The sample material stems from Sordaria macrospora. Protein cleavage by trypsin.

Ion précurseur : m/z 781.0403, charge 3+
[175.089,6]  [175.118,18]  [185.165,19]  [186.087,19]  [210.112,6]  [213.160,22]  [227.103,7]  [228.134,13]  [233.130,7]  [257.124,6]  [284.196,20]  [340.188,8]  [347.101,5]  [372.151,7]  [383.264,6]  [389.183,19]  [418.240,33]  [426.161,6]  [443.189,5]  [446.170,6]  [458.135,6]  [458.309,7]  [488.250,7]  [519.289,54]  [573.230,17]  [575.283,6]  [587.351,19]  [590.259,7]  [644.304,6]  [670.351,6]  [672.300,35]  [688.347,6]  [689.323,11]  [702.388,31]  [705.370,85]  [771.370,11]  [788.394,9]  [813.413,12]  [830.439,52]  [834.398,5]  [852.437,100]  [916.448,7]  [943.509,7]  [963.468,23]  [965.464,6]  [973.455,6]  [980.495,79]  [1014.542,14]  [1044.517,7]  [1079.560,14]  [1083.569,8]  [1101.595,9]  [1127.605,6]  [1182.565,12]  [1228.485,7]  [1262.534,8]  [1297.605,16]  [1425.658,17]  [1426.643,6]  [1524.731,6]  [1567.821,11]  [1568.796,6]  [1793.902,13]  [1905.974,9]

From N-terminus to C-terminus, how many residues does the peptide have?
22 residues in total.

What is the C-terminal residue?
Residue: arginine (R).

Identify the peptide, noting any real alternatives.
ANAGEFVVQGADCVQFWTGSVR - 99%

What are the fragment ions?
y1: 175.118
b2: 186.087
internal VQ: 228.134
b3: 257.124
internal GADC: 347.101
internal NAGE: 372.151
y4: 418.240
b5-NH3: 426.161
b5: 443.189
internal DCVQ: 446.170
y5: 519.289
b6-NH3: 573.230
b6: 590.259
b7-NH3: 672.300
y6-NH3: 688.347
b7: 689.323
y6: 705.370
b8-NH3: 771.370
b8: 788.394
y7: 852.437
b9: 916.448
y8-NH3: 963.468
y8: 980.495
b11: 1044.517
y9: 1079.560
y10: 1182.565
b13: 1262.534
y11: 1297.605
y13: 1425.658

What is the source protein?
Uncharacterized protein (SMACR_05066, A0A8S8ZZA4), residues 41 to 62.

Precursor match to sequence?
The calculated m/z comes out at 781.0392, for an error of +1.4 ppm.